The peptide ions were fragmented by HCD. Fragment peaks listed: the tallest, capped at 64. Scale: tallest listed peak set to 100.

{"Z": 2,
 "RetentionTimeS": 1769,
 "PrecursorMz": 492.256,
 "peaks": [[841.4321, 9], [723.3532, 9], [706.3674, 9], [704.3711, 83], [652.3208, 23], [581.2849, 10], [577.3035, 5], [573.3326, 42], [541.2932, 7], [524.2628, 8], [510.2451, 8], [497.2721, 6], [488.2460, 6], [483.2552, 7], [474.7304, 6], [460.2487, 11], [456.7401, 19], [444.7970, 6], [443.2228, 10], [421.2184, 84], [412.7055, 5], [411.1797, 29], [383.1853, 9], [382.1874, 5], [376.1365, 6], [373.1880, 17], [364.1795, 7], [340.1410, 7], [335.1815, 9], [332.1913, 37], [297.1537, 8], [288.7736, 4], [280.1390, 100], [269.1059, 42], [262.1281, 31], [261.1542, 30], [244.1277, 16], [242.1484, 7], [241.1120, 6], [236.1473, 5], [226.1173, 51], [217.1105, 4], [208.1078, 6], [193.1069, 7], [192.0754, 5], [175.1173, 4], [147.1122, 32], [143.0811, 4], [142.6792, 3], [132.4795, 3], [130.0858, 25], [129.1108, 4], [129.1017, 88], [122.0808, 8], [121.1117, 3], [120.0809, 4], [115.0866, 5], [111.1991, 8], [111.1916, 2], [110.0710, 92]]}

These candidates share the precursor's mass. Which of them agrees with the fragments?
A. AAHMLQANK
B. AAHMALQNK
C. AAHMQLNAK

A

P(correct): 99%
Peak assignments:
ion	m/z
immonium H	110.0710
a2	115.0866
y1-H2O	129.1017
y1-NH3	130.0858
b2	143.0811
y1	147.1122
internal-HM-CO	241.1120
internal-LQ	242.1484
y2-NH3	244.1277
y2	261.1542
b3-H2O	262.1281
internal-HM	269.1059
b3	280.1390
y3	332.1913
internal-AHM	340.1410
internal-MLQ	373.1880
internal-HML	382.1874
a4	383.1853
b4	411.1797
y7-NH3^2	412.7055
y7^2	421.2184
y4-NH3	443.2228
y8^2	456.7401
y4	460.2487
precursor-H2O^2	483.2552
internal-HMLQ	510.2451
b5	524.2628
y5	573.3326
b6	652.3208
y6	704.3711
b7	723.3532
y7	841.4321